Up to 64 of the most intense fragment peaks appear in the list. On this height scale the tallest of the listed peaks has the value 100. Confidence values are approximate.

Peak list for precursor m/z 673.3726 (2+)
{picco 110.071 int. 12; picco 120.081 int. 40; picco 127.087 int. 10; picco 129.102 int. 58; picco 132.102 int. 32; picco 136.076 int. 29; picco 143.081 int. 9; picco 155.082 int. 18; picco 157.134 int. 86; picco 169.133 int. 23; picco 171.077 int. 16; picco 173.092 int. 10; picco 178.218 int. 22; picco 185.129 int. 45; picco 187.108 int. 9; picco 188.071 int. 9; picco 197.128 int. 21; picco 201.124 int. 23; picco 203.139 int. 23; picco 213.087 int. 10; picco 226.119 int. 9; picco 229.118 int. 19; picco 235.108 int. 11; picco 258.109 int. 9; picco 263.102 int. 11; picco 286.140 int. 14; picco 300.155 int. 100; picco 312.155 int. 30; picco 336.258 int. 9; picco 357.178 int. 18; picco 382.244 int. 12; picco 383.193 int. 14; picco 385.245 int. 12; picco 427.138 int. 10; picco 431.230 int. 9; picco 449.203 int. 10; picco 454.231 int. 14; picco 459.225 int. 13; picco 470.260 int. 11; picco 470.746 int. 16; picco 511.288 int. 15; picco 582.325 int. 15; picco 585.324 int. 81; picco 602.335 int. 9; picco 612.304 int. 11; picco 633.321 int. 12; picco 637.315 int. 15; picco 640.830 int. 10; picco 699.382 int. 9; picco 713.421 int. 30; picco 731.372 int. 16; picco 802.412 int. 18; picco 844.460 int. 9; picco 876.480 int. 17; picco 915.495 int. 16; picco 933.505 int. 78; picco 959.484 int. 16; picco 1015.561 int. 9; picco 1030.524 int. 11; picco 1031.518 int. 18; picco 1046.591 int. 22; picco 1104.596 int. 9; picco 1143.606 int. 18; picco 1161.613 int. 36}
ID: ALDLGYKPGVEAI
Confidence: confident, 99%
Lower-ranked matches: -
Mods: none | Monoisotopic mass: 1344.7289 Da | Cleavages seen: 9 of 12 | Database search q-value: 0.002 | Protein match: NADH-ubiquinone oxidoreductase 75 kDa subunit, mitochondrial (NDUFS1, P28331)
Fragment annotation: {"132.10": "y_1", "203.14": "y_2", "585.32": "y_6", "713.42": "y_7", "876.48": "y_8", "933.51": "y_9", "1046.59": "y_10", "1161.61": "y_11", "185.13": "b_2", "300.16": "b_3", "470.26": "b_5", "633.32": "b_6", "915.50": "b_9", "1143.61": "b_11", "157.13": "a_2", "127.09": "internal PG-CO", "155.08": "internal PG", "201.12": "internal LD-CO", "229.12": "internal LD", "286.14": "internal DLG", "357.18": "internal GVEA", "382.24": "internal KPGV", "383.19": "internal PGVE", "449.20": "internal DLGY", "454.23": "internal PGVEA", "136.08": "immonium Y"}

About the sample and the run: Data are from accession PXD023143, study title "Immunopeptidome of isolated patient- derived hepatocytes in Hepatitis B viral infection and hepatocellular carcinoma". organism=Homo sapiens. Experimental condition: extract: HLA-I bound peptides (immunoprecipitation). The samples were not digested with a protease. Setup: Orbitrap Fusion Lumos, HCD.